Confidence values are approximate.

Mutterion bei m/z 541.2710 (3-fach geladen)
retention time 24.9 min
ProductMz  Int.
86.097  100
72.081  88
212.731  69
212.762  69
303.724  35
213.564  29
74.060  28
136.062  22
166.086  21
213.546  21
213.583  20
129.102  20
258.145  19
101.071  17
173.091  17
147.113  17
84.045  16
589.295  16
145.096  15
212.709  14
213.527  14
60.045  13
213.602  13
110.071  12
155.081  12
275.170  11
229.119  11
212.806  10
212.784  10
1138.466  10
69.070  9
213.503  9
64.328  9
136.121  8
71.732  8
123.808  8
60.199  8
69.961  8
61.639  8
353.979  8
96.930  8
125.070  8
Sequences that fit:
1. ATAQTTSATTVANEQK | fairly high, 90%
Mods: none; Explained intensity: 33%; Bonds covered: 4 of 15; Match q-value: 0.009
Assignments:
mz,ion
72.081,imm V
74.060,y1²⁺
129.102,y1-H2O
258.145,y2-NH3
101.071,imm Q
173.091,b2
147.113,y1
84.045,imm E-H2O
589.295,y5
145.096,a2
60.045,imm S
155.081,b2-H2O
275.170,y2

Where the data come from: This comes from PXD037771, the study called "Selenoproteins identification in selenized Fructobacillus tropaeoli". The sample under study is from Fructobacillus tropaeoli. Conditions of this sample: strain: CRL 2034; material: cell-free extract; medium: MRSf; time: 24 h growth; extract: size-exclusion chromatography selenium peak fraction, trypsin digest. Peptides were generated by digestion with trypsin. Fragmentation by HCD; spectra measured on Q Exactive HF.